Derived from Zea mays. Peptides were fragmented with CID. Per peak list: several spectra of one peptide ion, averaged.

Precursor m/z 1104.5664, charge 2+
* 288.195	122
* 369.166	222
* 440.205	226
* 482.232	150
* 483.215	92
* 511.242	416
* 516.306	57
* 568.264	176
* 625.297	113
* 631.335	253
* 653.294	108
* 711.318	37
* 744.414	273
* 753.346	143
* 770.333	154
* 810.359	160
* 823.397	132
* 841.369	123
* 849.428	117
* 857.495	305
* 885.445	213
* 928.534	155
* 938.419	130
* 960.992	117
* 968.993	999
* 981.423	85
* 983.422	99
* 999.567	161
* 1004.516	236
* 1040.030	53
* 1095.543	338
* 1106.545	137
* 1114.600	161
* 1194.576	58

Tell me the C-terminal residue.
Arginine (R).

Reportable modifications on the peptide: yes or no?
Yes. What should be reported: acetylation on the N-terminus.

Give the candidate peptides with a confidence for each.
[Acetyl]-SAAPAAGGQGGGGIDAALLDDIIR 0.99

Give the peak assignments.
288.195 (y2 +IR) | 516.306 (y4 +DI) | 631.335 (y5 +D) | 744.414 (y6 +L) | 857.495 (y7 +L) | 928.534 (y8 +A) | 999.567 (y9 +A) | 1114.600 (y10 +D) | 849.428 (y18++) | 968.993 (y21++ +PAA) | 1004.516 (y22++ +A) | 1040.030 (y23++ +A) | 369.166 (b4) | 440.205 (b5 +A) | 511.242 (b6 +A) | 568.264 (b7 +G) | 753.346 (b9 +GQ) | 810.359 (b10 +G) | 981.423 (b13 +GGG) | 1095.543 (precursor-H2O++) | 482.232 (internal PAAGGQ)

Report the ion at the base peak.
The peak at m/z 968.993 is assigned to y21++, which represents the last 21 residues (PAAGGQGGGGIDAALLDDIIR), charge 2+.

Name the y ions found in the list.
y2, y4, y5, y6, y7, y8, y9, y10, y18, y21, y22 and y23.